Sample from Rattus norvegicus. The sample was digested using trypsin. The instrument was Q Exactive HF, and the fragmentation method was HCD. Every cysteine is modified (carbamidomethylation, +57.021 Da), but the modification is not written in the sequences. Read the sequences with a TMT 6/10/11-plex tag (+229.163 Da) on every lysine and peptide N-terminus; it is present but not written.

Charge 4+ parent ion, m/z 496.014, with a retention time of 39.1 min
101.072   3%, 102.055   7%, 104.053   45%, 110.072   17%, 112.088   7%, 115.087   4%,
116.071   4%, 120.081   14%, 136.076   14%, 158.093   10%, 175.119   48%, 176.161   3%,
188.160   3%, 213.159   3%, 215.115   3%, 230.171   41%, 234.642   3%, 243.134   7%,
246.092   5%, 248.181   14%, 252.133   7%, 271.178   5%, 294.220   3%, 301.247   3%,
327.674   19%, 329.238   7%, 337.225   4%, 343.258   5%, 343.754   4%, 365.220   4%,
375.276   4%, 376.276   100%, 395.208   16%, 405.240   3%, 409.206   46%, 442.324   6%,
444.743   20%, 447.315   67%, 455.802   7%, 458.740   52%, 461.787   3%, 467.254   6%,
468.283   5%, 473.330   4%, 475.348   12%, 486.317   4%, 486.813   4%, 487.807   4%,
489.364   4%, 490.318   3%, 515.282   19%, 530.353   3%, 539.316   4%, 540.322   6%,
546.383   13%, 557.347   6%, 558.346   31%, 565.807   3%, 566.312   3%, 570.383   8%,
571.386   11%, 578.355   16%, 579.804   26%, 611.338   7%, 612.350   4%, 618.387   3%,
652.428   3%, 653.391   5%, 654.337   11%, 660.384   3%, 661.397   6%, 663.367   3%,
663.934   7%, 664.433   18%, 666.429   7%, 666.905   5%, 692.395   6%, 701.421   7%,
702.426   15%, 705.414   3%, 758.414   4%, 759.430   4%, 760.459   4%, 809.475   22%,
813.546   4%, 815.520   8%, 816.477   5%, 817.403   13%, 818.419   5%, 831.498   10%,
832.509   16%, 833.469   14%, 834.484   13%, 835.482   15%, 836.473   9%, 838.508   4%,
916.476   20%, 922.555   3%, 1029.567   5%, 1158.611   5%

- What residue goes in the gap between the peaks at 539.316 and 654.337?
  The observed gap, 115.021, agrees with the residue mass of aspartate (D), 115.027.

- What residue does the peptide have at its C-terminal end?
  That is lysine (K).

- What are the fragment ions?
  {"376.28": "y1 +K", "447.32": "y2 +A", "578.36": "y3 +M", "692.40": "y4 +N", "468.28": "b2 +TH", "234.64": "b2(2+)", "539.32": "b3 +A", "654.34": "b4 +D", "327.67": "b4(2+)", "817.40": "b5 +Y", "409.21": "b5(2+)", "916.48": "b6 +V", "458.74": "b6(2+)", "1029.57": "b7 +L", "515.28": "b7(2+)", "1158.61": "b8 +E", "579.80": "b8(2+)", "213.16": "internal-VL", "243.13": "internal-LE", "246.09": "internal-MN", "102.06": "immonium E", "104.05": "immonium M", "110.07": "immonium H", "136.08": "immonium Y", "230.17": "intact tag"}

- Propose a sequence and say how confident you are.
  THADYVLEMNMAK
How sure: high

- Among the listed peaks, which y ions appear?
  y1, y2, y3 and y4.

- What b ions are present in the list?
  b2, b3, b4, b5, b6, b7 and b8.

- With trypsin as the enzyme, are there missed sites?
  Zero missed sites.